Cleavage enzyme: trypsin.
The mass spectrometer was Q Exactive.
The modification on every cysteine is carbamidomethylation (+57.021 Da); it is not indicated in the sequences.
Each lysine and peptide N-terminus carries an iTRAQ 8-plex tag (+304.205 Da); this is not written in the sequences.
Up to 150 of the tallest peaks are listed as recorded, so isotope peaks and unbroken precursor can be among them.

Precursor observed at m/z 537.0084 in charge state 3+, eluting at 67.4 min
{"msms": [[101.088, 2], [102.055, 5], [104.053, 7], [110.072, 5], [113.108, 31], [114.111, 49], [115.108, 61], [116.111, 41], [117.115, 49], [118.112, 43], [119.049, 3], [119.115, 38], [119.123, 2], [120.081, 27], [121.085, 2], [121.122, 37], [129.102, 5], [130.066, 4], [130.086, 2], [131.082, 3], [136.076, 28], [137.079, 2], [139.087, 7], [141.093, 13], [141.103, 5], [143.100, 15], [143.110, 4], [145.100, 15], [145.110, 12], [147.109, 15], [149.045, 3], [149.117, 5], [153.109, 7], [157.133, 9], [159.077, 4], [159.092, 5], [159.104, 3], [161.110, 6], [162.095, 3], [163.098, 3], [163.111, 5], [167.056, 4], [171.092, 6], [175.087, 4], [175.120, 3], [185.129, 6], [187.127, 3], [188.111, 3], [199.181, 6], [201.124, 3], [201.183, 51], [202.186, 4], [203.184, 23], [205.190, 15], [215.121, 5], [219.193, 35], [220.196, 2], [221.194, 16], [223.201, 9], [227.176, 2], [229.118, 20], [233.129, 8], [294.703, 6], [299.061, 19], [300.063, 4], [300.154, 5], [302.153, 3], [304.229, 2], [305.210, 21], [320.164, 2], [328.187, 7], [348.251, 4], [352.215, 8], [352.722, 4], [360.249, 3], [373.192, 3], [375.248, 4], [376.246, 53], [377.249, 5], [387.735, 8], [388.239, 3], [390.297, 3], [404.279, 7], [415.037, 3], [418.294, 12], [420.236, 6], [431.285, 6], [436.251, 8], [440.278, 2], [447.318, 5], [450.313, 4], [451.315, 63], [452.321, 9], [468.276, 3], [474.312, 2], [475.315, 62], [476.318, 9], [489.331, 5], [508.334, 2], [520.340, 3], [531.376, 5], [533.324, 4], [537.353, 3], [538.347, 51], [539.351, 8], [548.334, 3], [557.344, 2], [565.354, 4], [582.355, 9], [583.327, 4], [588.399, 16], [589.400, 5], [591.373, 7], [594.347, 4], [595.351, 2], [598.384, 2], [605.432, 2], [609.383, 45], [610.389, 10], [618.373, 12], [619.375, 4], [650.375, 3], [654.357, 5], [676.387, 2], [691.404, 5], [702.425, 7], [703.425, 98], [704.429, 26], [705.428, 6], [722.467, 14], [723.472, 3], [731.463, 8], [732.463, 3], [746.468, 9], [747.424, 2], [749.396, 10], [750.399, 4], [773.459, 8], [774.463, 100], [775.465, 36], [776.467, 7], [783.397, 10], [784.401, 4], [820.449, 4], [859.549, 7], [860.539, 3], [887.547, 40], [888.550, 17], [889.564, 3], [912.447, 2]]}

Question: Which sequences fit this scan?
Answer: AVLDALLASK (99%)

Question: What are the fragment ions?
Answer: 451.315 = y1, 609.383 = y3, 722.467 = y4, 376.246 = b1, 475.315 = b2, 588.399 = b3, 703.425 = b4, 774.463 = b5, 887.547 = b6, 520.340 = y2-H2O, 591.373 = y3-H2O, 889.564 = y6-NH3, 348.251 = a1, 447.318 = a2, 746.468 = a5, 859.549 = a6, 131.082 = internal AS-CO, 157.133 = internal AL-CO, 159.077 = internal AS, 185.129 = internal AL, 199.181 = internal LL-CO, 201.124 = internal LD-CO, 227.176 = internal LL, 229.118 = internal LD, 300.154 = internal LDA, 328.187 = internal VLD, 305.210 = whole tag, 113.108 = tag reporter, 114.111 = tag reporter, 115.108 = tag reporter, 116.111 = tag reporter, 117.115 = tag reporter, 118.112 = tag reporter, 119.115 = tag reporter, 119.123 = tag reporter, 121.122 = tag reporter, 377.249 = b1 isotope, 452.321 = y1 isotope, 476.318 = b2 isotope, 589.400 = b3 isotope, 610.389 = y3 isotope, 704.429 = b4 isotope, 705.428 = b4 2nd isotope, 723.472 = y4 isotope, 775.465 = b5 isotope, 776.467 = b5 2nd isotope, 888.550 = b6 isotope

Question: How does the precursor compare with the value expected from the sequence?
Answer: Taking 537.0097 as the calculated m/z, the error equals -2.4 ppm.

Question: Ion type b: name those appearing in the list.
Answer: b1, b2, b3, b4, b5 and b6.